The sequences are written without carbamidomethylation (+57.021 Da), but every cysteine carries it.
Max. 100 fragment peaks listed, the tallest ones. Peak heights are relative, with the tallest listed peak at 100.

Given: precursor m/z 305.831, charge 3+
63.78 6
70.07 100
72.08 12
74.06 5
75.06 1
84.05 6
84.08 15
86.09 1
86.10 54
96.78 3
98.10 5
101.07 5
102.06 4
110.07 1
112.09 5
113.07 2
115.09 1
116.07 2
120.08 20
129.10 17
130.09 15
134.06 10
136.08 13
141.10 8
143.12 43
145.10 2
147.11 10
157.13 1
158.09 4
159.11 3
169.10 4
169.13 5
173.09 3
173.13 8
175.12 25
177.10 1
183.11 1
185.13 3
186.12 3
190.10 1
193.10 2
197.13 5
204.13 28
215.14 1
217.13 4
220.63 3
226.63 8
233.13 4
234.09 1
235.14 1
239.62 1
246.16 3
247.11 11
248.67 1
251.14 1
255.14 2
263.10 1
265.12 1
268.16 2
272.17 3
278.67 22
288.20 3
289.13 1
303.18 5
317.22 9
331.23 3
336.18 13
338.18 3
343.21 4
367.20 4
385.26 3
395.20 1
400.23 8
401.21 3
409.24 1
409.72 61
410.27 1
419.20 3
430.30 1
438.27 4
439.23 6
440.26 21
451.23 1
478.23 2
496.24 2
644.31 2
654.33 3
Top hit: PFDRPQR
Confidence: 99%
Close rivals: none found
PTMs: none
Calculated mass: 914.4722 Da
Share of listed intensity explained: 41%
Precursor neutral mass: 914.471 Da
Order taken from the database: none
Ion assignments: 70.07 immonium P | 84.05 immonium Q-NH3 | 101.07 immonium Q | 112.09 immonium R-NH3 | 120.08 immonium F | 158.09 y1-NH3 | 175.12 y1 | 217.13 a2 | 278.67 y4²⁺ | 303.18 y2 | 336.18 y5²⁺ | 400.23 y3 | 401.21 y6-NH3²⁺ | 409.72 y6²⁺ | 419.20 internal FDR | 654.33 y5-NH3

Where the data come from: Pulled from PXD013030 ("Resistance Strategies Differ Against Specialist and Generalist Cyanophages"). Experimental condition: organism: Synechococcus; treatment: cyanophage infection. enzyme=trypsin. The instrument in this experiment was Q Exactive; ions were fragmented by HCD.